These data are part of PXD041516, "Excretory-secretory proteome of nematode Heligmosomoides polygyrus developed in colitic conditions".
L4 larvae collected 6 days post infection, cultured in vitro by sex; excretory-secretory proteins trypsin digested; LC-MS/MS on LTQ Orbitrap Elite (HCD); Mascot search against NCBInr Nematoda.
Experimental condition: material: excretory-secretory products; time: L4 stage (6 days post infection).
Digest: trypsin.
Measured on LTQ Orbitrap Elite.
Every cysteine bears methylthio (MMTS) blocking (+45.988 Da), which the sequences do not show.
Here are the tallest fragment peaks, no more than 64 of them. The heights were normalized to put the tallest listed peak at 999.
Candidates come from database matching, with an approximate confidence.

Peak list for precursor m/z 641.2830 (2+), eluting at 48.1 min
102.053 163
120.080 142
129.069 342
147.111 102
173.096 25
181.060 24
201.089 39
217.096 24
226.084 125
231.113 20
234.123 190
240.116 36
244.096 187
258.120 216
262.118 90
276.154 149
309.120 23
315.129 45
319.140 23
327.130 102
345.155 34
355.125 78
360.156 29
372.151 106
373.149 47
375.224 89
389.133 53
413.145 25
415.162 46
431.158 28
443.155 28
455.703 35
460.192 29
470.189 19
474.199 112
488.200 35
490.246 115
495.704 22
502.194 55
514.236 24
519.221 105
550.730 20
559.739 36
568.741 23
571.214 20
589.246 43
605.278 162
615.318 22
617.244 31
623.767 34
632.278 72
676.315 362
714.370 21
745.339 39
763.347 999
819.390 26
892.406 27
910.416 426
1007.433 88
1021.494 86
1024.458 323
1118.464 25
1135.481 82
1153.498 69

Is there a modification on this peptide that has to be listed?
Affirmative: deamidation on Q11.

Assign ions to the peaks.
y1 +K (147.111), y2 +Q[Deamidated] (276.154), y3 +V (375.224), y4 +D (490.246), y5 +D (605.278), y6 +A (676.315), y7 +S (763.347), y8 +F (910.416), y9 +N (1024.458), y10 +E (1153.498), b4 (372.151), b5 +F (519.221), y7-18 (745.339), y8-18 (892.406), y9-17 (1007.433), y10-18 (1135.481), y10-17^2 (568.741), b4-17 (355.125), b5-17 (502.194), precursor-18^2 (632.278), int. NF-28 (234.123), int. NF (262.118), int. AEN (315.129), int. SADD (389.133), immonium E (102.053), immonium F (120.080)

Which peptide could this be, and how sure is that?
GAENFSADDVQ[Deamidated]K, almost certain

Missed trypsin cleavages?
The peptide contains none.

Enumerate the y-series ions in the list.
y1, y2, y3, y4, y5, y6, y7, y8, y9 and y10.

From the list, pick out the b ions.
b4 and b5.